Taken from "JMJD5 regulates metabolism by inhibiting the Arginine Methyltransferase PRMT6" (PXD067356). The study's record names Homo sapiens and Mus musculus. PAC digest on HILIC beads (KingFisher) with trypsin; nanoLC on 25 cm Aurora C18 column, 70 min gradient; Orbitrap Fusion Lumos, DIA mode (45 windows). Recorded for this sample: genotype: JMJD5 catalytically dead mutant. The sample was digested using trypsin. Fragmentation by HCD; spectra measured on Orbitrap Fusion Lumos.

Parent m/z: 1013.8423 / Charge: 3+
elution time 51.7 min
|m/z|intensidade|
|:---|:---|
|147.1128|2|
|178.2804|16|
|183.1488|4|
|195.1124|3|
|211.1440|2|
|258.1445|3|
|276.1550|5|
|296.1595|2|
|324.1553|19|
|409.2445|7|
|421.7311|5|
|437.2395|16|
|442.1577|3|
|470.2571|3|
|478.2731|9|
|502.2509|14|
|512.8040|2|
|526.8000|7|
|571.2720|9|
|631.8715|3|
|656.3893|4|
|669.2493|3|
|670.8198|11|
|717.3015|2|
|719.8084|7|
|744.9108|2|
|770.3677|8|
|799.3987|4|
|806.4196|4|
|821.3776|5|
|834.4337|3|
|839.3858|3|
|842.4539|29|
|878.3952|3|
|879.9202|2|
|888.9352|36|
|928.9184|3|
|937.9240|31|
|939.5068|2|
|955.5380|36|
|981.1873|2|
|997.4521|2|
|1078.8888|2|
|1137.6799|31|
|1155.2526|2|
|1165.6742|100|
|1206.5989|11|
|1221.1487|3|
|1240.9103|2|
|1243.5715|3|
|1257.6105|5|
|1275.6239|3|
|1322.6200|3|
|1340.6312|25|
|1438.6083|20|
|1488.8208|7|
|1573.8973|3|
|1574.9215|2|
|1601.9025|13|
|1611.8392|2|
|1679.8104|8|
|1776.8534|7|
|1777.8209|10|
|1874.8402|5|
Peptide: LRC[+57.0215]LLADLPLPPELPGGDDLSKS[+79.9663]PEEK, 0.98
Error: +0.5 ppm; Matched intensity: 81%; Neutral mass: 3038.505 Da; Order taken from the database: L1-L5, A6-D7, P12-E13, P15-D19, L20-K22, P24-E25
Peak identities: 147.1128 y1; 183.1488 internal LP-CO; 195.1124 internal PP; 211.1440 internal LP; 258.1445 y2-H2O; 276.1550 y2; 324.1553 internal PPE; 421.7311 b7^2; 437.2395 internal LPPE; 442.1577 internal PGGDD; 478.2731 b8^2; 502.2509 y4; 526.8000 b9^2; 571.2720 y5-H3PO4; 631.8715 b11^2; 656.3893 b5; 669.2493 y5; 670.8198 y13-H3PO4^2; 719.8084 y13^2; 744.9108 b13^2; 842.4539 b7; 888.9352 y17-H3PO4^2; 928.9184 y17-H2O^2; 937.9240 y17^2; 955.5380 b8; 981.1873 precursor-H3PO4^3; 997.4521 y8; 1137.6799 a10; 1165.6742 b10; 1243.5715 y12-H3PO4; 1340.6312 y13-H3PO4; 1438.6083 y13; 1488.8208 b13; 1601.9025 b14; 1679.8104 y16-H3PO4; 1776.8534 y17-H3PO4; 1874.8402 y17